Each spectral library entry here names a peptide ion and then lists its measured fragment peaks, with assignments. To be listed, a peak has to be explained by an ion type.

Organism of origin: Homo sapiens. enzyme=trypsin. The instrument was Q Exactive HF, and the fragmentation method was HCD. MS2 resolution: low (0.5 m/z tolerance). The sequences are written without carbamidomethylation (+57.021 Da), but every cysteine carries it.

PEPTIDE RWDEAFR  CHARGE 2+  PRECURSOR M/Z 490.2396
129.14 <20%> = a1
157.07 <19%> = y1-H2O
158.11 <26%> = y1-NH3
175.08 <100%> = y1
305.18 <18%> = y2-NH3
343.19 <10%> = b2
393.25 <20%> = y3
441.17 <15%> = b3-NH3
458.26 <36%> = b3
522.26 <32%> = y4
587.24 <34%> = b4
637.29 <23%> = y5
641.29 <15%> = b5-NH3
658.28 <36%> = b5
777.33 <26%> = a6
823.36 <34%> = y6
Assignment confidence: 99%

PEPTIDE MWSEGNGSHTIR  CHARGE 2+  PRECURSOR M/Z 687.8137
157.17 <8%> = y1-H2O
158.09 <17%> = y1-NH3
159.09 <36%> = imm. W
175.04 <100%> = y1
288.15 <8%> = y2
290.18 <55%> = a2
300.11 <11%> = b2-H2O
318.17 <13%> = b2
387.19 <15%> = b3-H2O
389.26 <7%> = y3
526.34 <6%> = y4
652.30 <8%> = y6-H2O
670.38 <43%> = y6
671.34 <5%> = y6 M+1
784.41 <8%> = y7
841.50 <31%> = y8
842.39 <6%> = y8 M+1
970.49 <19%> = y9
1039.60 <8%> = y10-H2O
1040.49 <10%> = y10-NH3
1057.55 <76%> = y10
1058.53 <13%> = y10 M+1
1243.62 <7%> = y11
Assignment confidence: 99%

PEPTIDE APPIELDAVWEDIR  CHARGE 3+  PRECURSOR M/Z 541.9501
141.09 <19%> = a2
159.04 <46%> = imm. W
169.12 <17%> = b2
175.15 <20%> = y1
270.23 <12%> = y2-H2O
288.16 <100%> = y2
379.19 <9%> = b4
403.22 <20%> = y3
508.24 <17%> = b5
532.30 <35%> = y4
533.23 <13%> = y4 M+1
621.44 <9%> = b6
718.34 <95%> = y5
719.28 <24%> = y5 M+1
807.43 <32%> = b8
817.33 <9%> = y6
Assignment confidence: 99%